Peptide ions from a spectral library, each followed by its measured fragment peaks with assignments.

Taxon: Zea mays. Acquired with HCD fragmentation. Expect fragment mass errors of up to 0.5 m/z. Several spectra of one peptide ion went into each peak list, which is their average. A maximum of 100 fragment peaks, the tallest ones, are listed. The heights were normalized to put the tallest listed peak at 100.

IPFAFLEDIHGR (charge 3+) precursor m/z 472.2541
129.18	5	?
130.11	4	?
135.10	3	?
136.16	7	?
137.20	20	?
138.01	10	?
175.19	19	y1
183.18	12	a2
184.21	4	?
185.18	40	y3^2
191.12	54	?
192.16	8	?
195.17	4	?
201.18	4	?
211.18	9	b2
215.17	6	?
217.17	75	?
218.19	11	?
219.18	44	?
220.16	7	?
232.17	44	y2
233.18	32	?
234.15	6	?
241.74	26	y4^2
243.13	8	?
245.17	47	?
246.16	7	?
251.30	6	?
261.23	11	?
262.36	3	?
287.21	3	?
299.31	4	?
309.26	3	?
316.23	41	?
317.19	10	?
321.30	7	?
322.33	5	?
332.19	4	?
333.15	3	?
352.23	12	y3-17
354.62	8	?
355.40	4	?
358.24	11	b3
363.63	7	?
364.23	5	?
366.21	16	?
369.28	63	y3
370.27	8	y3 iso1
379.10	3	?
401.38	3	?
402.35	6	?
420.42	21	y7^2
429.28	4	b4
434.97	41	y11^3
436.21	3	?
463.30	18	?
464.31	7	?
465.35	3	?
482.34	57	y4
483.33	15	y4 iso1
484.55	4	?
493.96	26	y8^2
494.68	4	?
495.29	4	?
505.31	6	?
520.54	4	?
529.50	27	y9^2
530.34	4	?
548.40	9	a5
549.29	3	?
576.45	17	b5
577.51	5	b5 iso1
580.42	6	?
597.40	57	y5
598.38	19	y5 iso1
603.19	9	y10^2
608.50	4	?
646.44	4	?
651.73	4	?
705.41	4	?
708.45	12	y6-18
709.50	7	y6-18 iso1
726.45	100	y6
727.42	40	y6 iso1
728.37	8	?
803.53	3	?
820.53	10	?
821.48	7	?
822.49	3	?
839.53	81	y7
840.54	34	y7 iso1
841.62	6	?
986.55	43	y8
987.57	25	y8 iso1
988.55	5	?
1057.61	34	y9
1058.60	20	y9 iso1
1059.68	3	?
1204.76	6	y10
1205.72	7	?
Conf.: very high

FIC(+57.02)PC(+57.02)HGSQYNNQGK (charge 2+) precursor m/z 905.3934
261.15	38	b2
315.22	35	y3-17
332.27	18	y3
446.32	34	y4
526.35	10	?
543.34	17	y5-17
566.91	23	y10^2
695.55	95	y12^2
731.43	4	?
757.71	10	?
775.53	93	y13^2
830.51	27	?
872.55	10	b7
887.66	53	?
938.57	19	y8
944.48	13	?
978.52	18	y9-17
995.57	72	y9
996.54	23	y9 iso1
1087.50	20	b9
1115.59	14	y10-17
1132.58	53	y10
1186.59	15	?
1250.58	14	b10
1346.60	10	b11-18
1364.69	18	b11
1372.66	35	y12-17
1373.65	13	y12-17 iso1
1389.68	100	y12
1390.70	43	y12 iso1
1549.78	16	y13
Conf.: very high

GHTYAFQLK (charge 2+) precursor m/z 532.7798
129.39	34	?
130.13	17	y1-17
134.29	7	?
136.14	13	imm(Y)
137.16	8	?
138.05	6	?
147.16	27	y1
150.04	11	?
159.11	10	?
166.09	6	?
167.14	32	a2
175.15	15	?
178.11	32	?
183.22	7	?
185.20	6	?
187.20	7	?
195.11	100	b2
196.14	7	?
199.24	5	?
201.16	9	?
207.19	16	?
213.19	6	?
217.11	12	?
219.19	6	?
224.15	5	?
229.24	5	?
234.14	18	?
235.15	12	?
237.26	5	?
242.13	5	?
247.16	5	?
249.17	9	?
252.25	5	?
260.23	22	y2
265.15	6	?
276.28	11	?
278.21	14	b3-18
288.28	8	?
296.15	20	b3
316.26	5	?
318.25	6	?
325.36	7	?
326.38	5	?
330.20	5	?
336.27	10	?
347.25	10	?
357.35	6	?
358.32	5	?
370.32	10	y3-18
371.27	13	y3-17
384.23	7	?
385.21	5	?
388.32	9	y3
389.34	8	?
401.26	20	?
402.36	6	?
411.36	8	?
413.45	5	?
414.49	5	?
433.36	5	?
441.31	5	b4-18
443.46	6	?
449.98	6	?
455.14	5	?
459.29	5	b4
476.35	5	?
486.44	5	?
488.44	6	?
495.38	11	?
500.55	8	?
501.30	6	?
504.49	7	?
506.44	11	?
512.36	9	b5-18
514.37	8	?
515.43	16	?
523.97	20	p-18^2
530.34	11	b5
535.37	13	y4
585.47	17	?
586.49	7	?
593.36	8	?
606.48	17	y5
659.53	10	?
677.44	8	b6
700.53	14	?
701.42	7	?
706.49	6	?
769.53	30	y6
770.56	10	y6 iso1
787.44	10	b7-18
788.51	7	?
805.53	5	b7
829.44	14	?
830.55	11	?
852.59	6	y7-18
870.58	33	y7
871.51	11	y7 iso1
916.61	10	?
917.49	8	?
Conf.: very high